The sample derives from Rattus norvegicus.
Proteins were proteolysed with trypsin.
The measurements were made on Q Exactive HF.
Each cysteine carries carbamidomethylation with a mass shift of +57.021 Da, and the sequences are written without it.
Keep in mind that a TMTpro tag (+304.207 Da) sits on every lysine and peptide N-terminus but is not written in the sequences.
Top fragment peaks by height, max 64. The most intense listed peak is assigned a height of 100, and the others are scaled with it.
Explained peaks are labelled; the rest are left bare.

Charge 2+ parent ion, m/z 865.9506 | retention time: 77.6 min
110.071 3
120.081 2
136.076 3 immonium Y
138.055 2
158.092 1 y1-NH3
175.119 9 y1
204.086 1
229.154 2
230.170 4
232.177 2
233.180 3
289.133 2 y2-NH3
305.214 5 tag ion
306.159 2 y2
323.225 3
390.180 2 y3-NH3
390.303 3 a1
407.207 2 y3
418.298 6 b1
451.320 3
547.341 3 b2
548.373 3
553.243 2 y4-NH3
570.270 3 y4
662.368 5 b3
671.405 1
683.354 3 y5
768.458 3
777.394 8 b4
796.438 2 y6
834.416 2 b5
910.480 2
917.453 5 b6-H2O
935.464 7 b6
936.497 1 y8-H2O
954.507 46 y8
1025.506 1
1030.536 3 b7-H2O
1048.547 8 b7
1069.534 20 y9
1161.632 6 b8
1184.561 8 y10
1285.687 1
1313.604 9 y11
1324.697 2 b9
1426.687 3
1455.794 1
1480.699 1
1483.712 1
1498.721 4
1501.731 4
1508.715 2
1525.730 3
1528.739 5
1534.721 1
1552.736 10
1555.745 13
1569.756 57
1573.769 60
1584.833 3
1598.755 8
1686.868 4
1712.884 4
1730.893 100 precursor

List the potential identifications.
LEDDGTLLYTMR
Confidence: 0.99
Could also be: none close